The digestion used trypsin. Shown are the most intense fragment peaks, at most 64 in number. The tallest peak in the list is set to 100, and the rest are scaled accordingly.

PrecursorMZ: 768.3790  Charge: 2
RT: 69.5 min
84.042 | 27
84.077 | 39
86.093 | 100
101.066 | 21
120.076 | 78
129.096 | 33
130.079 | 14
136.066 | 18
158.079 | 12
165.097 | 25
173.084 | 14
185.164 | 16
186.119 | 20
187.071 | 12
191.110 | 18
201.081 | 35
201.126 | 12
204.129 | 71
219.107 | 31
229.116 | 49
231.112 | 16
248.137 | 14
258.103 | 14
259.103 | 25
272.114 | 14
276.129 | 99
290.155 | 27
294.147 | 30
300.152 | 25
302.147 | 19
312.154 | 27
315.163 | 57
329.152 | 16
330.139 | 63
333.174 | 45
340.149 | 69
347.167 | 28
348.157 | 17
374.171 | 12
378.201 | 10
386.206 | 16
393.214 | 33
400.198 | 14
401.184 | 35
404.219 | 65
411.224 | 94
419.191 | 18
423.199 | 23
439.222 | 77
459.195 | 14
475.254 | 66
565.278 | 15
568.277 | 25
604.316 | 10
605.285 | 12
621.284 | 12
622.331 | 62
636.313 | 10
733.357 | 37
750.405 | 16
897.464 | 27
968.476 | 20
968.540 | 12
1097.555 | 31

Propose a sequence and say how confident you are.
[Gln->pyro-Glu]-QDLVEAFQFAAEGK
Estimated probability: 99%

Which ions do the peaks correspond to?
* 411.224 = a_4
* 439.222 = b_4
* 204.129 = y_2
* 340.149 = b_3
* 475.254 = y_5
* 404.219 = y_4
* 622.331 = y_6
* 315.163 = y_3-H2O
* 333.174 = y_3
* 733.357 = y_7-NH3
* 1097.555 = y_10
* 290.155 = FAA internal
* 312.154 = a_3
* 897.464 = y_8
* 84.042 = a_1
* 568.277 = b_5
* 968.476 = y_9
* 419.191 = FAAE internal
* 348.157 = EAF internal
* 750.405 = y_7
* 329.152 = AAEG internal
* 386.206 = y_4-H2O
* 605.285 = y_6-NH3
* 621.284 = b_6-H2O
* 604.316 = y_6-H2O

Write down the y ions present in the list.
y2, y3, y4, y5, y6, y7, y8, y9 and y10.

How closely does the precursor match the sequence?
Calc. m/z 768.3725, error +8.5 ppm.